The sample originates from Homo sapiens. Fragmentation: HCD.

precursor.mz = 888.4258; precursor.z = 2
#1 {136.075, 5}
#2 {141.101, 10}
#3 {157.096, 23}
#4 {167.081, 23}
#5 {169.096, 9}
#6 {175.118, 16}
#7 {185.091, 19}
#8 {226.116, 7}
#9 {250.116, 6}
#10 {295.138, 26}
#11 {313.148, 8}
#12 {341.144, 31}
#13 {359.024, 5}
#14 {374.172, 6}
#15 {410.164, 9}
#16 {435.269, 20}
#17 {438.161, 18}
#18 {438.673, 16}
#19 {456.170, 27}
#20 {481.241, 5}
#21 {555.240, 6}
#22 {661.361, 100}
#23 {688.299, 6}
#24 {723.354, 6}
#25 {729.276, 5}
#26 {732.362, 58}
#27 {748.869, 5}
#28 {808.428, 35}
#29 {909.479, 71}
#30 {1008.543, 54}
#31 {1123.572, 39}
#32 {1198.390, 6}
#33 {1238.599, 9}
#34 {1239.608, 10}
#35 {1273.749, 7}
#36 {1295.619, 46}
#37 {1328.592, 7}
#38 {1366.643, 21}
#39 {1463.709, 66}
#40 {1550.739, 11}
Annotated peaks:
- int. PA-CO, 141.101
- int. PS-CO, 157.096
- int. PS-H2O, 167.081
- int. PA, 169.096
- y1+, 175.118
- int. PS, 185.091
- b3+, 226.116
- b4-H2O+, 295.138
- b4+, 313.148
- int. PAGD, 341.144
- y3+, 435.269
- int. PAGDD, 456.170
- b6+, 481.241
- int. PAGDDV, 555.240
- y5+, 661.361
- y13-H2O++, 723.354
- y13++, 732.362
- y6+, 808.428
- y7+, 909.479
- y8+, 1008.543
- y9+, 1123.572
- y10+, 1238.599
- y10+ 13C, 1239.608
- y11+, 1295.619
- y12+, 1366.643
- y13+, 1463.709
- y14+, 1550.739
Possible peptides: {"AGPSPAGDDVTFPEFLR": "99%"}
Modified residues: none | Elemental formula: C80H118N20O26 | Monoisotopic mass: 1774.8526 Da | Share of listed intensity explained: 88% | Backbone bonds with an ion: 12 of 16 | Protein match: Carbohydrate sulfotransferase 14 (CHST14, Q8NCH0) | Taxon: Homo sapiens | Observed mass: 1774.837 Da